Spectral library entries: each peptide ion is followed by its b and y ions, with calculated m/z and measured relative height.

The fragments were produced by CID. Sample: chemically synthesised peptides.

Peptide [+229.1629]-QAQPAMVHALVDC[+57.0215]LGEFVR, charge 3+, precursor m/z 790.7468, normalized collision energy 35
-----
274.187   10 <y2>;
304.164   30 <y5^2>;
358.229   30 <b1>;
421.256   110 <y3>;
429.266   120 <b2>;
498.234   20 <y8^2>;
546.795   649 <b8^2>;
547.769   400 <y9^2>;
550.298   60 <y4>;
557.324   210 <b3>;
582.313   999 <b9^2>;
607.320   250 <y5>;
638.855   569 <b10^2>;
639.829   480 <y11^2>;
654.377   20 <b4>;
688.390   310 <b11^2>;
708.359   210 <y12^2>;
720.404   100 <y6>;
725.414   240 <b5>;
745.903   230 <b12^2>;
757.893   20 <y13^2>;
823.413   50 <y14^2>;
825.918   120 <b13^2>;
856.455   340 <b6>;
858.932   30 <y15^2>;
880.435   350 <y7>;
882.460   170 <b14^2>;
907.458   50 <y16^2>;
910.971   60 <b15^2>;
955.523   699 <b7>;
971.487   50 <y17^2>;
975.492   120 <b16^2>;
995.461   529 <y8>;
1007.006   30 <y18^2>;
1049.027   40 <b17^2>;
1092.582   30 <b8>;
1094.530   490 <y9>;
1098.561   310 <b18^2>;
1163.619   10 <b9>;
1207.614   490 <y10>;
1278.651   350 <y11>;
1415.710   100 <y12>;
1514.778   10 <y13>
-----

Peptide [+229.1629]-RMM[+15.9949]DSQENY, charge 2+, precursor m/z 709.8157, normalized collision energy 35
-----
390.191   166 <b4^2>;
562.257   500 <b7^2>;
619.279   999 <b8^2>;
640.257   250 <y5>;
664.347   83 <b3>;
779.374   500 <b4>
-----

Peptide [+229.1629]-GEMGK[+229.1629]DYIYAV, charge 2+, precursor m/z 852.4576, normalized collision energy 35
-----
416.234   40 <b2>;
481.281   30 <b5^2>;
538.794   659 <b6^2>;
547.275   10 <b3>;
550.813   30 <y7^2>;
604.296   10 <b4>;
620.326   210 <b7^2>;
644.844   20 <y9^2>;
676.868   599 <b8^2>;
743.361   50 <y6>;
758.400   729 <b9^2>;
793.918   999 <b10^2>;
1076.581   50 <b6>;
1100.619   30 <y7>;
1157.640   20 <y8>;
1288.681   30 <y9>;
1352.728   30 <b8>;
1417.724   10 <y10>
-----

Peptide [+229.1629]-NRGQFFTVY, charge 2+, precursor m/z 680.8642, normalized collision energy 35
-----
281.150   30 <y2>;
343.201   150 <b4^2>;
344.213   20 <b1>;
416.735   60 <b5^2>;
490.269   210 <b6^2>;
500.314   50 <b2>;
509.261   10 <y8^2>;
540.793   999 <b7^2>;
557.336   10 <b3>;
590.327   879 <b8^2>;
685.394   10 <b4>;
804.393   20 <y6>;
832.463   50 <b5>;
979.531   110 <b6>;
1017.515   40 <y8>;
1080.579   120 <b7>;
1179.647   40 <b8>
-----

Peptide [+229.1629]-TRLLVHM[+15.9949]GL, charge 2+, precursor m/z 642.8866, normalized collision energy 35
-----
237.112   20 <y4^2>;
331.218   20 <b1>;
336.159   120 <y3>;
357.247   20 <b4^2>;
406.781   20 <b5^2>;
473.218   370 <y4>;
475.311   699 <b6^2>;
477.781   20 <y8^2>;
487.319   80 <b2>;
548.829   999 <b7^2>;
572.286   110 <y5>;
577.339   360 <b8^2>;
600.403   90 <b3>;
685.370   80 <y6>;
713.487   220 <b4>;
798.454   50 <y7>;
812.556   649 <b5>;
949.614   340 <b6>;
954.555   30 <y8>
-----

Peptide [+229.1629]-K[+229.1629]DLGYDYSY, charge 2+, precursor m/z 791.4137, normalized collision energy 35
-----
436.784   20 <b4^2>;
518.316   40 <b5^2>;
575.829   999 <b6^2>;
587.428   40 <b1>;
657.361   220 <b7^2>;
700.877   260 <b8^2>;
702.455   130 <b2>;
710.267   130 <y5>;
815.539   20 <b3>;
880.372   30 <y7>;
995.399   10 <y8>;
1035.624   20 <b5>;
1150.651   20 <b6>
-----

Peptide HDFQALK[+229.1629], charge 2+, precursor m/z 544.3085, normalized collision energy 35
-----
253.093   679 <b2>;
344.731   20 <y4^2>;
376.276   639 <y1>;
400.162   190 <b3>;
418.266   20 <y5^2>;
475.779   30 <y6^2>;
489.360   579 <y2>;
528.220   410 <b4>;
560.397   609 <y3>;
599.257   290 <b5>;
688.456   500 <y4>;
712.341   280 <b6>;
835.524   999 <y5>;
950.551   260 <y6>
-----

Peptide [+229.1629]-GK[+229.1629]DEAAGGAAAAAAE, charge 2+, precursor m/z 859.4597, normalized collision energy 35
-----
544.311   30 <b7^2>;
572.822   70 <b8^2>;
608.340   210 <b9^2>;
644.450   460 <b2>;
679.377   749 <b11^2>;
714.896   999 <b12^2>;
716.367   180 <y14^2>;
750.415   789 <b13^2>;
759.363   20 <y10>;
830.400   180 <y11>;
888.519   10 <b4>;
959.443   30 <y12>;
1030.593   30 <b6>;
1087.615   20 <b7>;
1144.636   10 <b8>;
1215.673   40 <b9>;
1286.710   30 <b10>;
1357.748   20 <b11>
-----

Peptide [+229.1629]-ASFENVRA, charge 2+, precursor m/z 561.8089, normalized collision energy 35
-----
230.137   278 <y4^2>;
301.207   111 <b1>;
388.239   166 <b2>;
459.267   389 <y4>;
517.285   999 <b7^2>;
535.308   222 <b3>;
664.350   611 <b4>;
735.378   55 <y6>;
778.393   500 <b5>;
822.410   333 <y7>;
877.462   278 <b6>
-----

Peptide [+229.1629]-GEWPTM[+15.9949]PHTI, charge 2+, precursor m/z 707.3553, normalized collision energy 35
-----
416.234   30 <b2>;
467.261   40 <y4>;
591.284   130 <b8^2>;
602.314   40 <b3>;
641.808   999 <b9^2>;
699.366   20 <b4>;
800.414   20 <b5>;
812.397   20 <y7>;
947.449   130 <b6>;
998.476   20 <y8>
-----